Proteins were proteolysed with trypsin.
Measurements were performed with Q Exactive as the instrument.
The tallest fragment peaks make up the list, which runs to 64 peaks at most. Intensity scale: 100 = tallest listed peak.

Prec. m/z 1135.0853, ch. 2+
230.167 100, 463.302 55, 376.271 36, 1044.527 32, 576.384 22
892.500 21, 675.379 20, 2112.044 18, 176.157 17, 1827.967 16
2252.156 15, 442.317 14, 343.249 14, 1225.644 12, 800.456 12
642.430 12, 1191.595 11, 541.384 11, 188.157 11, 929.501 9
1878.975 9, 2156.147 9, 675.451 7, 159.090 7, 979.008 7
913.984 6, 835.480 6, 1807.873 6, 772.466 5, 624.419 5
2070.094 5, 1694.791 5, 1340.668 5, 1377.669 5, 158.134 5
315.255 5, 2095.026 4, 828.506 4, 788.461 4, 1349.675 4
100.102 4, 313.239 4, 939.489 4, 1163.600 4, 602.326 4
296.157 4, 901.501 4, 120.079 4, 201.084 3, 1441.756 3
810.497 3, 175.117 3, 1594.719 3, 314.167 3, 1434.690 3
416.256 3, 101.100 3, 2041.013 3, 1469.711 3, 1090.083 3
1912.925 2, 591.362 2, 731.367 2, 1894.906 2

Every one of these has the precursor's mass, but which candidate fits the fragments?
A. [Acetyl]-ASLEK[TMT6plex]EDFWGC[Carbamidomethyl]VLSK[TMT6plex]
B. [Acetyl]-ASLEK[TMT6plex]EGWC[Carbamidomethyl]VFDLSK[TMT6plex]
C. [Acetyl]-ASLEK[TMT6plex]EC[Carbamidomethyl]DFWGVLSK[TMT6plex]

Option A, [Acetyl]-ASLEK[TMT6plex]EDFWGC[Carbamidomethyl]VLSK[TMT6plex]. For the b and y ions, the match counts are 19 for A, 11 for B and 13 for C.

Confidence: high, 90%
Marked peaks:
376.271 y1
463.302 y2
576.384 y3
675.451 y4
835.480 y5
892.500 y6
1225.644 y8
1340.668 y9
1469.711 y10
913.984 y11^2+
201.084 b2
314.167 b3
800.456 b5
929.501 b6
1044.527 b7
1191.595 b8
1377.669 b9
1434.690 b10
1594.719 b11
296.157 b3-H2O
772.466 a5
901.501 a6
1163.600 a8
1349.675 a9
602.326 K[TMT6plex]ED internal
731.367 EK[TMT6plex]ED internal
120.079 immonium F
159.090 immonium W
230.167 intact tag